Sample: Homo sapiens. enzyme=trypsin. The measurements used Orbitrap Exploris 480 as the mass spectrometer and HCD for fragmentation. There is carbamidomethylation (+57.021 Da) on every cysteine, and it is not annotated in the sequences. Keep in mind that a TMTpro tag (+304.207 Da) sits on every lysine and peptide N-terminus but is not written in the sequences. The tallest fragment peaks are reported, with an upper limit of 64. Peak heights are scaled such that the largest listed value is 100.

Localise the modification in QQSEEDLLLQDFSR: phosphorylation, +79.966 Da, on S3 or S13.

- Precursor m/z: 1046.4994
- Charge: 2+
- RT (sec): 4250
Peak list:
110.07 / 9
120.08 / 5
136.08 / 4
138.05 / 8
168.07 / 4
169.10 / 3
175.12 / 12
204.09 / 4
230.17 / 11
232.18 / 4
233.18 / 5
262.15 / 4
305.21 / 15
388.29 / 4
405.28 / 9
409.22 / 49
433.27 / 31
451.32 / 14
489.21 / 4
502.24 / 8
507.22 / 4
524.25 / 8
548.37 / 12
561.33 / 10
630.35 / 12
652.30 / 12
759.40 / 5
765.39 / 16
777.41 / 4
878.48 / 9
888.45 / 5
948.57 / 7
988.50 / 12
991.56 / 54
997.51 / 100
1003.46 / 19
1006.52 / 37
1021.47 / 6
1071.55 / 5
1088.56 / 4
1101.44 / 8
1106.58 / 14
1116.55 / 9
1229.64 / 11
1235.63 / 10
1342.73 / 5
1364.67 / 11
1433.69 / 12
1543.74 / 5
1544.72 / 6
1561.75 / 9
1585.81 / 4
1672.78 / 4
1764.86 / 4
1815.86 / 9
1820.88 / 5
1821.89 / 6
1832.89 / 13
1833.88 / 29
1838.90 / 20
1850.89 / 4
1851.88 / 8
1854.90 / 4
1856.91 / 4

The ions y3 at 409.22, y6 at 765.39 and y8 at 991.56 fit S3 and not S13. Assigned site S3: QQS(+79.97)EEDLLLQDFSR.

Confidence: very strong
Fragment annotation: 175.12 is y1, 262.15 is y2, 409.22 is y3, 524.25 is y4, 652.30 is y5, 765.39 is y6, 878.48 is y7, 991.56 is y8, 1106.58 is y9, 1235.63 is y10, 1364.67 is y11, 433.27 is b1, 561.33 is b2, 1101.44 is b6, 507.22 is y4-NH3, 1433.69 is y12-H3PO4, 1561.75 is y13-H3PO4, 630.35 is b3-H3PO4, 759.40 is b4-H3PO4, 888.45 is b5-H3PO4, 1003.46 is b6-H3PO4, 1116.55 is b7-H3PO4, 1229.64 is b8-H3PO4, 1342.73 is b9-H3PO4, 1585.81 is b11-H3PO4, 405.28 is a1, 997.51 is parent-H3PO4^2+, 120.08 is imm(F), 305.21 is tag ion